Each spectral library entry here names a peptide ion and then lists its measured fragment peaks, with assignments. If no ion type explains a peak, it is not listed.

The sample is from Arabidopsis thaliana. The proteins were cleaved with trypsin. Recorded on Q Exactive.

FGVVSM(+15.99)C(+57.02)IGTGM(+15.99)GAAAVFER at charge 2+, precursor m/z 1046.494
120.082 12 imm(F)
175.120 29 y1
205.098 28 b2
235.075 11 internal-SM(+15.99)
304.166 81 b3
395.107 12 internal-SM(+15.99)C(+57.02)
451.232 60 y3
508.195 4 internal-SM(+15.99)C(+57.02)I
550.301 29 y4
621.341 29 y5
692.378 27 y6
763.404 11 y7
797.336 8 b7
820.435 38 y8
960.493 33 y10-CH4SO
967.459 11 y9
1024.497 31 y10
1061.547 18 y11-CH4SO
1118.567 93 y12-CH4SO
1125.546 20 y11
1164.538 9 y12-H2O
1182.564 100 y12
1231.650 26 y13-CH4SO
1295.640 24 y13
1391.679 28 y14-CH4SO
1455.670 20 y14
1456.675 21 y14 isotope
1538.724 13 y15-CH4SO
1625.756 35 y16-CH4SO
1689.760 18 y16
Chance of being right: 99%